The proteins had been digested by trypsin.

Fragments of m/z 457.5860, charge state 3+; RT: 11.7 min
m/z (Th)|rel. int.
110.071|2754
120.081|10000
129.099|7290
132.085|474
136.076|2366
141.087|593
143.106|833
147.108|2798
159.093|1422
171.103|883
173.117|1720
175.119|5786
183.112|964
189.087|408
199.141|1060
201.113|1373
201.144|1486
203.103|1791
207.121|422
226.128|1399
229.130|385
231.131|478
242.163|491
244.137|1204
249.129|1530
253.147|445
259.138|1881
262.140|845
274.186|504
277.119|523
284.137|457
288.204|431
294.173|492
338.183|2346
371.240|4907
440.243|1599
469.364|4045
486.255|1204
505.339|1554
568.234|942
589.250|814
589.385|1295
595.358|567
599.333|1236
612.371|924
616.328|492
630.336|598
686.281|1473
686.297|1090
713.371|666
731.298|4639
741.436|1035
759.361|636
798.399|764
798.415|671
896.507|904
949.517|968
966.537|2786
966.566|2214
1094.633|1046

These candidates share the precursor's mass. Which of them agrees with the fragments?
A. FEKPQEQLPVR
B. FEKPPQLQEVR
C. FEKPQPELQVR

Option A.

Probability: 99%
Labelled peaks: y1 (175.12); y2 (274.19); y3 (371.24); y5 (612.37); y6 (741.44); y8 (966.54); y9 (1094.63); b2 (277.12); b5 (630.34); b6 (759.36); y5-NH3 (595.36); y8-NH3 (949.52); imm F (120.08)